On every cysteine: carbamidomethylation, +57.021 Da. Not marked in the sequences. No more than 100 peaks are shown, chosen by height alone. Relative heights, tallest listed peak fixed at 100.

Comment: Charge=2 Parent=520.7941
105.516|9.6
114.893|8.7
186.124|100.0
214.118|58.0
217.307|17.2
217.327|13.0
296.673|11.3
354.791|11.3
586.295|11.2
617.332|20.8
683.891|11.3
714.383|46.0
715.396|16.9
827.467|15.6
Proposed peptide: NVIPPEMLK, 90%
Precursor error: +0.0 ppm | Intensity explained: 69% | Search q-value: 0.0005 | Protein: Histone H2A (H312_02528, A0A059EZ12)
Annotation: 186.124 a2, 214.118 b2, 617.332 y5, 714.383 y6, 827.467 y7

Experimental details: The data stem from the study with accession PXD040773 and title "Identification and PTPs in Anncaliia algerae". Organism: Anncaliia algerae. The study sought new polar tube proteins of the microsporidian Anncaliia algerae. Polar tubes were purified from germinated spores, and their proteins were extracted in three ways (total extract, SDS extract, and sequential SDS then DTT extract) and identified by LC-MS/MS. Sample details: material: purified polar tubes from germinated spores; extract: sequential extract: 2.5% SDS, then 2.5% SDS with 100 mM DTT. Protease used: trypsin. The spectra come from Q Exactive HF, and fragmentation was by HCD.